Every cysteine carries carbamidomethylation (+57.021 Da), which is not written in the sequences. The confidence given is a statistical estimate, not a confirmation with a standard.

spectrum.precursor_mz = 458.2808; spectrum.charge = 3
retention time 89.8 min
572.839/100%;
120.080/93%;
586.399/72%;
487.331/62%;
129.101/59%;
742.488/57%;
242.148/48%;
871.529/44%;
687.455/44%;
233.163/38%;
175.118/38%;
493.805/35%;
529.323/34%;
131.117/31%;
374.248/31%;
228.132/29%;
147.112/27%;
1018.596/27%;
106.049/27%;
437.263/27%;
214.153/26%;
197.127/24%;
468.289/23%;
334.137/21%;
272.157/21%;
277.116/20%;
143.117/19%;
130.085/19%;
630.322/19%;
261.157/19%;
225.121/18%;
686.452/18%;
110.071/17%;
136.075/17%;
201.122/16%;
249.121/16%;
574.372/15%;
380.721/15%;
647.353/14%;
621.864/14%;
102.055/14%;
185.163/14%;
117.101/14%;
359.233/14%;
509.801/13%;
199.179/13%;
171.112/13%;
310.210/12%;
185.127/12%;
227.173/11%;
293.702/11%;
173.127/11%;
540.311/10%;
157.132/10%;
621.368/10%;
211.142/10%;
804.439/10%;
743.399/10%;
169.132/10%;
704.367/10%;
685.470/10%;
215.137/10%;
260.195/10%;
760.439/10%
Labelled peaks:
147.11	y(1) +K
374.25	y(3) +AR
487.33	y(4) +I
586.40	y(5) +V
293.70	y(5)^2+
685.47	y(6) +V
742.49	y(7) +G
871.53	y(8) +E
1018.60	y(9) +F
509.80	y(9)^2+
242.15	b(2) +IQ
129.10	y(1)-H2O
130.09	y(1)-NH3
621.37	y(11)-H2O^2+
621.86	y(11)-NH3^2+
225.12	b(2)-NH3
214.15	a(2)
334.14	internal FEG
102.06	imm E
120.08	imm F
Shortlist:
1. IQIFEGVVIARK	very strong
Formula: C64H109N17O16; Calculated mass: 1371.8238 Da; Precursor error: -2.4 ppm; Backbone bonds with an ion: 9 of 11; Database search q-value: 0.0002; Precursor neutral mass: 1371.821 Da

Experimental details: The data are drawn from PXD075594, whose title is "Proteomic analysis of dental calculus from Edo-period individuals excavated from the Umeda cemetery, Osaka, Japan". Sample conditions: organism: Homo sapiens; material: dental calculus (archaeological). The proteins had been digested by trypsin. The instrument was Q Exactive Plus, and the fragmentation method was HCD.